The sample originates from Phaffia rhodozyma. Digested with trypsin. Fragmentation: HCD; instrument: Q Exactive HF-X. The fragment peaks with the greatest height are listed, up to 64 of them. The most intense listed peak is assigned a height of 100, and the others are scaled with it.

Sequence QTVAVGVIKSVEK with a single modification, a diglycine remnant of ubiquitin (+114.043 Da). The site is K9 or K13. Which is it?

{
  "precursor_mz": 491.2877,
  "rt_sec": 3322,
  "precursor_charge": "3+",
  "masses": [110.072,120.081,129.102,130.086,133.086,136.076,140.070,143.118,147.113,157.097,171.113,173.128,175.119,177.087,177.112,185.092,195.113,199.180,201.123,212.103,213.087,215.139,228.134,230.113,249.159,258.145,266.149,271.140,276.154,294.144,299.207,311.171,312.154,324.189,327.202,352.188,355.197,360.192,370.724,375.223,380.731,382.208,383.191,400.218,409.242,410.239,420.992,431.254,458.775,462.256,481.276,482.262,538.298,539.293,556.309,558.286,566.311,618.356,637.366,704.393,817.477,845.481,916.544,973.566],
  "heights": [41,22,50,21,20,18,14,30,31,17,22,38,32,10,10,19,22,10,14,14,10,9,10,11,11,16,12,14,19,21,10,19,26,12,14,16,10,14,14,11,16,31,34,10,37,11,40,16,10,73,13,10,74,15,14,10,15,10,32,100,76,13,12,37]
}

There is a fit between y(1) at 147.113, y(2) at 276.154 and y(4) at 462.256 and K9, and none between y(1) at 147.113, y(2) at 276.154 and y(4) at 462.256 and K13. It sits on K9: QTVAVGVIK[GG]SVEK.

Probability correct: 99%
Identified fragments: 147.113 = y(1); 276.154 = y(2); 375.223 = y(3); 462.256 = y(4); 704.393 = y(5); 817.477 = y(6); 409.242 = y(6) 2+; 916.544 = y(7); 458.775 = y(7) 2+; 973.566 = y(8); 230.113 = b(2); 400.218 = b(4); 556.309 = b(6); 129.102 = y(1)-H2O; 130.086 = y(1)-NH3; 258.145 = y(2)-H2O; 212.103 = b(2)-H2O; 213.087 = b(2)-NH3; 311.171 = b(3)-H2O; 312.154 = b(3)-NH3; 382.208 = b(4)-H2O; 383.191 = b(4)-NH3; 481.276 = b(5)-H2O; 482.262 = b(5)-NH3; 538.298 = b(6)-H2O; 637.366 = b(7)-H2O; 143.118 = internal VA-CO; 157.097 = internal VG; 171.113 = internal VA; 173.128 = internal TV-CO; 201.123 = internal TV; 228.134 = internal AVG; 327.202 = internal VAVG; 558.286 = internal K[GG]SVE